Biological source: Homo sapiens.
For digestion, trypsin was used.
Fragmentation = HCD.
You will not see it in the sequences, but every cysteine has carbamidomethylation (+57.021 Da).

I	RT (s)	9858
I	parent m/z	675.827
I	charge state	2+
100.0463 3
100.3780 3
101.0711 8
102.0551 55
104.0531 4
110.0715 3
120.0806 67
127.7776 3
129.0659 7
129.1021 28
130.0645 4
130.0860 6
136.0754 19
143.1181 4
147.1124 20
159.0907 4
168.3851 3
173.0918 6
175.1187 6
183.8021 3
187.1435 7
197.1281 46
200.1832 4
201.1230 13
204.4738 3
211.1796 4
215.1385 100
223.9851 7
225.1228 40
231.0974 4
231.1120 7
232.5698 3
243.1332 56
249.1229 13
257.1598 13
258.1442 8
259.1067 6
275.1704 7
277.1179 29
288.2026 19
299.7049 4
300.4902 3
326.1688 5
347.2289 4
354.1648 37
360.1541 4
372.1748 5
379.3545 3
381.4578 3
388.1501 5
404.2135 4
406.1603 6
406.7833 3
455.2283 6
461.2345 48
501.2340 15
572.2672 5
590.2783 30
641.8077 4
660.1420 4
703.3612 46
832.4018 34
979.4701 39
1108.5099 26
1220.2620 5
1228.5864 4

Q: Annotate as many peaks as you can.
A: 147.1124 y(1) +K, 275.1704 y(2) +Q, 404.2135 y(3) +E, 461.2345 y(4) +G, 590.2783 y(5) +E, 703.3612 y(6) +L, 832.4018 y(7) +E, 979.4701 y(8) +F, 1108.5099 y(9) +E, 243.1332 b(2) +EL, 372.1748 b(3) +E, 129.1021 y(1)-H2O, 130.0860 y(1)-NH3, 257.1598 y(2)-H2O, 258.1442 y(2)-NH3, 572.2672 y(5)-H2O, 225.1228 b(2)-H2O, 354.1648 b(3)-H2O, 501.2340 b(4)-H2O, 102.0551 a(1), 215.1385 a(2), 249.1229 internal-EF-CO, 259.1067 internal-EF-H2O, 277.1179 internal-EF, 388.1501 internal-EFE-H2O, 406.1603 internal-EFE, 101.0711 imm. Q, 120.0806 imm. F

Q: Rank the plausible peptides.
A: ELEFELEGEQK
How sure: 99%